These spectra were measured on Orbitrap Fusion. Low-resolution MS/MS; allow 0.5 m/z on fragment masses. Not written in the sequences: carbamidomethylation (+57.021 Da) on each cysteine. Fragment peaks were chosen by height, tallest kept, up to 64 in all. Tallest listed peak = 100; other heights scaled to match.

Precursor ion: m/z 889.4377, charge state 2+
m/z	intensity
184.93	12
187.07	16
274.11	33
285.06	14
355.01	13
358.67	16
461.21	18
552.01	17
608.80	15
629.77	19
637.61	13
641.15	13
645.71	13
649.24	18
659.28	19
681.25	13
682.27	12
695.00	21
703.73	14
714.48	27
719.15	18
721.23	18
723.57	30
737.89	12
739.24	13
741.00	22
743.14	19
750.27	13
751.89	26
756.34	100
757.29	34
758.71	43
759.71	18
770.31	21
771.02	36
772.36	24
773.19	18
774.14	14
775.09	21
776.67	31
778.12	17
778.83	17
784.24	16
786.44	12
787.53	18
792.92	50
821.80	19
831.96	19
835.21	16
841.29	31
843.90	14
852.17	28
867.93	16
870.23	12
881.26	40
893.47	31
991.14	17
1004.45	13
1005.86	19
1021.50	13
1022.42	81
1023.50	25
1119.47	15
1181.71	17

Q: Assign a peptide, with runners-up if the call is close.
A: HK[Label:13C(6)15N(2)]K[Label:13C(6)15N(2)]PEAGEEPPTQGAEG, probability 99%

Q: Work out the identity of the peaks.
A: y5 461.21; y7 +PT 659.28; y8 +P 756.34; b2 +HK[Label:13C(6)15N(2)] 274.11; b8 893.47; b9 +E 1022.42; b10 +P 1119.47; y2-H2O 187.07; b9-H2O 1004.45; precursor-NH3 2+ 881.26; y8 M+1 757.29; b9 M+1 1023.50